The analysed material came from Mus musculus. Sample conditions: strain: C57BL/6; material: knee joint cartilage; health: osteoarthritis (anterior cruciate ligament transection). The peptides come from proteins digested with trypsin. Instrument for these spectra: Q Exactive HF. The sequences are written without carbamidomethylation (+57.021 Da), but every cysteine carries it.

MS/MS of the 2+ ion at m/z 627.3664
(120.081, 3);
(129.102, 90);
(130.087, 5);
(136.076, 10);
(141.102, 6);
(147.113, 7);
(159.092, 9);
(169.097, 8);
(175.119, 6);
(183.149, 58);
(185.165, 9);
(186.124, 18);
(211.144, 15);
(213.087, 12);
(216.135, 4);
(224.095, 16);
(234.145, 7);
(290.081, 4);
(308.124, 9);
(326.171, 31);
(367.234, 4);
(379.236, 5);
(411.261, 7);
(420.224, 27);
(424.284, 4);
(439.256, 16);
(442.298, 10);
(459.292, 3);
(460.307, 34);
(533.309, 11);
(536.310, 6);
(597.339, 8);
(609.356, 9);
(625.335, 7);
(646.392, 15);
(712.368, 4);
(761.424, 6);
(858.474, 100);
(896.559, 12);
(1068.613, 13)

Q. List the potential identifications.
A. GKPIPDIIWSK
Confidence in the match: very high, 99%

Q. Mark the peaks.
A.
m/z 129.102: y1-H2O
m/z 130.087: y1-NH3
m/z 147.113: y1
m/z 159.092: imm W
m/z 169.097: b2-NH3
m/z 186.124: b2
m/z 216.135: y2-H2O
m/z 234.145: y2
m/z 326.171: int IPD
m/z 379.236: b4-NH3
m/z 420.224: y3
m/z 439.256: int IPDI
m/z 533.309: y4
m/z 536.310: int PIPDI
m/z 625.335: int PDIIW
m/z 646.392: y5
m/z 712.368: int PDIIWS
m/z 761.424: y6
m/z 858.474: y7
m/z 1068.613: y9

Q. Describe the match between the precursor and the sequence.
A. Error in ppm: +0.2 (calculated m/z 627.3663).

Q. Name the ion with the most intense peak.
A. The m/z 858.474 peak is y7, meaning the last 7 residues (PDIIWSK), charge 1+.

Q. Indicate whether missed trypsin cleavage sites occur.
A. None.